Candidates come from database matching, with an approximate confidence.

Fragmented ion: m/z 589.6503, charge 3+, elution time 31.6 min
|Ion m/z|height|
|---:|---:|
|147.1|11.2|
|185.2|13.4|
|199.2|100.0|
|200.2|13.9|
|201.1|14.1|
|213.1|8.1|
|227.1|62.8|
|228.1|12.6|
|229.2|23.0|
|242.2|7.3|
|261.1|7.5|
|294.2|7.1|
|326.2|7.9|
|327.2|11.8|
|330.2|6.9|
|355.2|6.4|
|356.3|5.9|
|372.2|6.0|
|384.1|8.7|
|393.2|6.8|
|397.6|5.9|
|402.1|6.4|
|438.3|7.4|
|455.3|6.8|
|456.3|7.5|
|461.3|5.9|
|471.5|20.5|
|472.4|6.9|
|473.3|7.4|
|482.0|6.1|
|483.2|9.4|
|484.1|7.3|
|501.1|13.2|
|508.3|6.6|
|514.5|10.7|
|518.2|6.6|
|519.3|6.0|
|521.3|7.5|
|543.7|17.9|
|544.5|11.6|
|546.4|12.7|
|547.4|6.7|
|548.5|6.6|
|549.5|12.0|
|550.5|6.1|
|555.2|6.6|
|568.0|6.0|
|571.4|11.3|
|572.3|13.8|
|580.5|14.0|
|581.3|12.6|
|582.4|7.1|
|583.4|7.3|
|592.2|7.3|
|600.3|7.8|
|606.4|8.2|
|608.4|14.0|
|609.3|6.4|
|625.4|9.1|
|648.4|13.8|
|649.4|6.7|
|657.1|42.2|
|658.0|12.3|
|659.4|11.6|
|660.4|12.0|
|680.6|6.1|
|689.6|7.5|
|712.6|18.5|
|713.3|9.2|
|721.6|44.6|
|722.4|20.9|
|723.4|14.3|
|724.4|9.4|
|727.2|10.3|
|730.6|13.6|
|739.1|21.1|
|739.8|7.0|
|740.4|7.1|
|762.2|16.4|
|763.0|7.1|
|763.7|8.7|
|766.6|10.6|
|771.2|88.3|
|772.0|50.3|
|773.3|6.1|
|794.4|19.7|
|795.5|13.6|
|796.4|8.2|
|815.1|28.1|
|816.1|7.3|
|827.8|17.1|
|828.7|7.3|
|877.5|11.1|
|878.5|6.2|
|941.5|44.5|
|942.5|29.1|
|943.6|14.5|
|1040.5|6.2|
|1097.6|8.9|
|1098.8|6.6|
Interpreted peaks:
- y1, 147.1
- y2, 294.2
- y3, 393.2
- y4^2, 261.1
- y5, 608.4
- y6, 723.4
- y7, 794.4
- y8, 941.5
- y8^2, 471.5
- y9, 1040.5
- y10, 1097.6
- y10^2, 549.5
- y11^2, 606.4
- y12^2, 657.1
- y13^2, 721.6
- y14^2, 771.2
- y15^2, 827.8
- b2, 227.1
- b3, 326.2
- b4, 455.3
- b11^2, 580.5
- b11-18^2, 571.4
- a2, 199.2
- y5 13C, 609.3
- y8 13C, 942.5
- y10 13C, 1098.8
Leading candidate: LLVETNGVFADSKVM[+15.9949]K
Reliability: very strong
Molecular formula: C78H131N19O25S | Theoretical neutral mass: 1765.9284 Da | Precursor mass error: +0.4 ppm | Matched intensity: 44% | Precursor neutral mass: 1765.929 Da

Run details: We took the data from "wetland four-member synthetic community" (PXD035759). Sample conditions: organism: Ruminiclostridium cellulolyticum + Desulfovibrio vulgaris + Methanospirillum hungatei + Methanosaeta concilii; strain: H10 + Hildenborough + JF-1 + GP6; material: cells (quad-culture cell pellet); medium: modified VM medium with 10 g/L cellulose. Digestion: trypsin. The peptide ions were fragmented by HCD; the mass spectrometer was LTQ Orbitrap Elite. Fragments were measured at unit resolution, so match them within 0.5 m/z.